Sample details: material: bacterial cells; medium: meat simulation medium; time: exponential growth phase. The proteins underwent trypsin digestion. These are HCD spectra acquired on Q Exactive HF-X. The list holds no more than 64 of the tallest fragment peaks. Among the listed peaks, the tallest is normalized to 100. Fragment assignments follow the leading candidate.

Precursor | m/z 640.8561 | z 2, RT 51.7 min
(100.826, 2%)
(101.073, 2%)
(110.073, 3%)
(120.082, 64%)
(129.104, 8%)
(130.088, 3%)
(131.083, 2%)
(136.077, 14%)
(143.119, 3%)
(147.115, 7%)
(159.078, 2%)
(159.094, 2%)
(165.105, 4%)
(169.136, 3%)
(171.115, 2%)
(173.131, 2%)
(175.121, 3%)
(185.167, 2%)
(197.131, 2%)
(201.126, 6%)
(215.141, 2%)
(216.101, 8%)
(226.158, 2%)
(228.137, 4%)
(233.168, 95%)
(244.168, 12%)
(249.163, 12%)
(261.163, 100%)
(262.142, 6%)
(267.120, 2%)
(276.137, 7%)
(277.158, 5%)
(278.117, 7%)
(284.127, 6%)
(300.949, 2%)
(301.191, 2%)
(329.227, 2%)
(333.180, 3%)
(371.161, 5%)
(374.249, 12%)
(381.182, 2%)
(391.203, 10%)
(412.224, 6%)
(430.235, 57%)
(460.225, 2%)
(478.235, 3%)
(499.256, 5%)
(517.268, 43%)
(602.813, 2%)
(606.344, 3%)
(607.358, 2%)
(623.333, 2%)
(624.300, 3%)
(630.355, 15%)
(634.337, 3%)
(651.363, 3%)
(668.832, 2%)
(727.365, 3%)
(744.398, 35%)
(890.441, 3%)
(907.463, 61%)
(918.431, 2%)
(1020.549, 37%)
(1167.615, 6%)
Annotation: immonium F 120.082, y1-H2O 129.104, y1-NH3 130.088, immonium Y 136.077, y1 147.115, internal-IS-CO 173.131, internal-IS 201.126, internal-NI 228.137, a2 233.168, internal-IY-CO 249.163, b2 261.163, y2 262.142, internal-IY 277.158, internal-YN 278.117, internal-PAD 284.127, y3 333.180, internal-SPAD 371.161, b3 374.249, internal-IYN 391.203, y4-H2O 412.224, y4 430.235, internal-YNIS 478.235, y5-H2O 499.256, y5 517.268, y6 630.355, b5-NH3 634.337, b5 651.363, y7-NH3 727.365, y7 744.398, y8-NH3 890.441, y8 907.463, y9 1020.549, y10 1167.615
Call: LFIYNISPADK
ID confidence: 0.99
Chemical formula: C61H93N13O17; Precursor error: +12.8 ppm; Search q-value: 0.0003